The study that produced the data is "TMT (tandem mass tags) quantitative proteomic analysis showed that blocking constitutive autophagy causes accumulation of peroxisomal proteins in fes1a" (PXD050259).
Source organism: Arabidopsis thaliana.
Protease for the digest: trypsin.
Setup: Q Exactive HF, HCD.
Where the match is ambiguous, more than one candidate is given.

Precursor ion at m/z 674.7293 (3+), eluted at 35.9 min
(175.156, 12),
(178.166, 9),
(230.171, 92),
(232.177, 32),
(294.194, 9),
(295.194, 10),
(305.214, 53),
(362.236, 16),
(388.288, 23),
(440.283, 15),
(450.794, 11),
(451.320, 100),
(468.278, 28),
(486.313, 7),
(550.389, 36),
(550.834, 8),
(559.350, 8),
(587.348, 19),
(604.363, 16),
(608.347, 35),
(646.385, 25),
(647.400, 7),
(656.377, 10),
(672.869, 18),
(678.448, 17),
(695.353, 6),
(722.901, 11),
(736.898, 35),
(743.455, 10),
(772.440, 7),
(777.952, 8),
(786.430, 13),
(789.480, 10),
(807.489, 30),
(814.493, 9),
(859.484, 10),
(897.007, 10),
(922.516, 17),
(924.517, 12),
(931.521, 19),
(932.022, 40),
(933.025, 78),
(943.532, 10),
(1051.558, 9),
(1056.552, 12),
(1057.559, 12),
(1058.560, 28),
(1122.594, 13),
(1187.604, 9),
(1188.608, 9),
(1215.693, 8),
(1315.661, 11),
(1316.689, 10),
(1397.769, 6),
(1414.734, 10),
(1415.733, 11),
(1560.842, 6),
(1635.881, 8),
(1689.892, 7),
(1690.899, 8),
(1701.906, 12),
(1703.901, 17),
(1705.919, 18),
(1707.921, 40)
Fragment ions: 305.214: intact tag | 440.283: a1+ | 450.794: b2++ | 451.320: y1+ | 468.278: b1+ | 486.313: b3++ | 550.389: y2+ | 550.834: b4++ | 608.347: b5++ | 672.869: b6++ | 678.448: y3+ | 736.898: b7++ | 777.952: y8++ | 786.430: b8++ | 789.480: y4-H2O+ | 807.489: y4+ | 922.516: y5+ | 1051.558: y6+ | 1122.594: y7+ | 1215.693: b5+
Best hit: (tmtpro)-YK(tmtpro)AEDEQVK(tmtpro), probability 0.99
PTMs: a TMTpro tag on the N-terminus, a TMTpro tag on K2 and a TMTpro tag on K9
Formula: C72[13C]21H151N15[15N]6O27
Monoisotopic mass: 2021.1615 Da
Matched intensity: 39%
Cleavages seen: 8 of 8
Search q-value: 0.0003
Neutral mass: 2021.166 Da